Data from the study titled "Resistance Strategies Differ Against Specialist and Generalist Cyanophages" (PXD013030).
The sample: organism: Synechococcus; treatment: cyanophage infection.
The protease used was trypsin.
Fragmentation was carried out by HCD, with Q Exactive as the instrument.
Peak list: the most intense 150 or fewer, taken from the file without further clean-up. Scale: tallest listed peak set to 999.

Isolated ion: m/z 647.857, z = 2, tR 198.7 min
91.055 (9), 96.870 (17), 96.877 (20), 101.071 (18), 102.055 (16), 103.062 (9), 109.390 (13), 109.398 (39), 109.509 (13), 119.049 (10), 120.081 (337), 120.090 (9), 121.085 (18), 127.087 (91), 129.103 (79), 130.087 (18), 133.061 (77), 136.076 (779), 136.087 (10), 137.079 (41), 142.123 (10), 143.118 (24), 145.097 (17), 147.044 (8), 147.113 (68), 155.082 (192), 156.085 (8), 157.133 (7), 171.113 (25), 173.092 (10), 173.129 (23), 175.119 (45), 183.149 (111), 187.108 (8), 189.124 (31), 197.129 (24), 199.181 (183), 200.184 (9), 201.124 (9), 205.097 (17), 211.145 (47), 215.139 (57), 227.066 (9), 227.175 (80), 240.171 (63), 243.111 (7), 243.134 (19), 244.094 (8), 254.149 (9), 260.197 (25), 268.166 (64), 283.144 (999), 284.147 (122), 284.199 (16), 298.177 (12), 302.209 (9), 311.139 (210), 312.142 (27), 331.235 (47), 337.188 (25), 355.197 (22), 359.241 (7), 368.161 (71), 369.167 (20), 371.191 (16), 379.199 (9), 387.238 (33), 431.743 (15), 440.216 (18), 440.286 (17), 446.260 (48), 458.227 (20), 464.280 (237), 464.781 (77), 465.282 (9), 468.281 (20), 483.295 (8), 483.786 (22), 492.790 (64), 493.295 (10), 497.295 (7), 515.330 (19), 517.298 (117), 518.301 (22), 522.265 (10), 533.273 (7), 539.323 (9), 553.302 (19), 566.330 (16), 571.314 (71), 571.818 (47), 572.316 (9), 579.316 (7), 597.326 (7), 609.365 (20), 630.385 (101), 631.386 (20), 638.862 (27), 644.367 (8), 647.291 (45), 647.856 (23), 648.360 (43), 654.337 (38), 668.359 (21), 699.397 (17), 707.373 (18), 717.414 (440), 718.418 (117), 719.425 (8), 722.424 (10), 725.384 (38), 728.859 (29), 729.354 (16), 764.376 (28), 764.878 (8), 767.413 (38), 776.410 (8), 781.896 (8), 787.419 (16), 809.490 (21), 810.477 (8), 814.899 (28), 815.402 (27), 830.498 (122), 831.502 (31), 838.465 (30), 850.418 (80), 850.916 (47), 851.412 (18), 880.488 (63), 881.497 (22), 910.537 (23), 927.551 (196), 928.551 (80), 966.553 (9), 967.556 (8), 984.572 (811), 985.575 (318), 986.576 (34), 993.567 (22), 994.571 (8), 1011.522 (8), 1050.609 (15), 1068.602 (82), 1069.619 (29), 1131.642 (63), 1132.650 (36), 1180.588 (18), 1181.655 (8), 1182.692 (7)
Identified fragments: y1 +K = 147.113, y2 +L = 260.197, y3 +A = 331.235, y4 +D = 446.260, y5 +A = 517.298, y6 +L = 630.385, y7 +S = 717.414, y8 +I = 830.498, y9 +P = 927.551, y9++ = 464.280, y10 +G = 984.572, y10++ = 492.790, y11 +F = 1131.642, y11++ = 566.330, b2 +YF = 311.139, b3 +G = 368.161, y1-H2O = 129.103, y1-NH3 = 130.087, y7-H2O = 699.397, y10-H2O++ = 483.786, a2 = 283.144, prec++ = 647.856, int GP-CO = 127.087, int GP = 155.082, int IS-CO = 173.129, int PI-CO = 183.149, int IS = 201.124, int FG = 205.097, int PI = 211.145, int GPI = 268.166, int PIS = 298.177, int GPIS = 355.197, int LADA = 371.191, int PISLAD = 597.326, Imm-F = 120.081, Imm-Y = 136.076, Imm-F 13C = 121.085, Imm-Y 13C = 137.079, int GP 13C = 156.085, a2 13C = 284.147, b2 13C = 312.142, b3 13C = 369.167, y9++ 13C = 464.781, y9++ 13C2 = 465.282, y10++ 13C = 493.295, y5 13C = 518.301, y6 13C = 631.386, y7 13C = 718.418, y7 13C2 = 719.425, y8 13C = 831.502, y9 13C = 928.551, y10 13C = 985.575, y10 13C2 = 986.576, y11 13C = 1132.650
Assignment: YFGPISLADALK, 99%
Modifications: none
Elemental formula: C62H95N13O17
Intensity explained: 74%
Cleavages seen: 11 of 11
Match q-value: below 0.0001
Neutral mass: 1293.699 Da